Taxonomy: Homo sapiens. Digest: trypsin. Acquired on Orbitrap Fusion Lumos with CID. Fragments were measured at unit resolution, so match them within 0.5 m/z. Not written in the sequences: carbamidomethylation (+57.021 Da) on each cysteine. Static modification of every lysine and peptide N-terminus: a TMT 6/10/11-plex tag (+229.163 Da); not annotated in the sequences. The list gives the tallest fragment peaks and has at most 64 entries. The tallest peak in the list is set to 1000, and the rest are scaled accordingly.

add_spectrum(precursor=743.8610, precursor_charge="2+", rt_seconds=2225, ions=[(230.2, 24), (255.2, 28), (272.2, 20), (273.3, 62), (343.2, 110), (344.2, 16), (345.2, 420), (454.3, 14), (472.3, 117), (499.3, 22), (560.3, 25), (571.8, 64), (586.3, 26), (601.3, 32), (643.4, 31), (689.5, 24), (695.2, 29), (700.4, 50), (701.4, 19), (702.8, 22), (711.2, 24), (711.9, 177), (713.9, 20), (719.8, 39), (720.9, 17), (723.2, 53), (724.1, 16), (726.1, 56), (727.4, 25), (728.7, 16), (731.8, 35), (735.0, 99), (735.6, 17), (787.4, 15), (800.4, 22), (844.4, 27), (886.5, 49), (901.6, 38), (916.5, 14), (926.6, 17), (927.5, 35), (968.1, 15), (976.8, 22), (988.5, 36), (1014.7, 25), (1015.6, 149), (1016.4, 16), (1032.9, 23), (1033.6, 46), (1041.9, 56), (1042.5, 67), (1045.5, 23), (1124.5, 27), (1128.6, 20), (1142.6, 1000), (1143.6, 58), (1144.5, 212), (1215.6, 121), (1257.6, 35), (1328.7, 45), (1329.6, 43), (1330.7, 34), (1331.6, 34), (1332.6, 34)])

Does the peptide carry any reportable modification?
None to report.

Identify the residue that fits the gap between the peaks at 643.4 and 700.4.
Observed difference: 57.0. Matching residue: glycine (G). Residue mass: 57.0.

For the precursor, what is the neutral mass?
That works out to 1485.707 Da: (m/z − 1.00728) × 2.

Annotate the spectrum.
272.2 → y2
343.2 → y3
472.3 → y4
601.3 → y5
844.4 → y7
901.6 → y8
988.5 → y9
1045.5 → y10
1142.6 → y11
571.8 → y11++
345.2 → b1
499.3 → b3
586.3 → b4
643.4 → b5
700.4 → b6
886.5 → b7
1015.6 → b8
1144.5 → b9
1215.6 → b10
255.2 → y2-NH3
454.3 → y4-H2O
1124.5 → y11-H2O
735.0 → p-H2O++
701.4 → b6 isotope
1016.4 → b8 isotope
1143.6 → y11 isotope

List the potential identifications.
  DPGSGGWEEAPR [99%]

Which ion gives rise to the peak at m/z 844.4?
The signal at m/z 844.4 is annotated y7: the last 7 residues (GWEEAPR), charge 1+.

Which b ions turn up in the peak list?
b1, b3, b4, b5, b6, b7, b8, b9 and b10.

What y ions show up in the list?
y2, y3, y4, y5, y7, y8, y9, y10 and y11.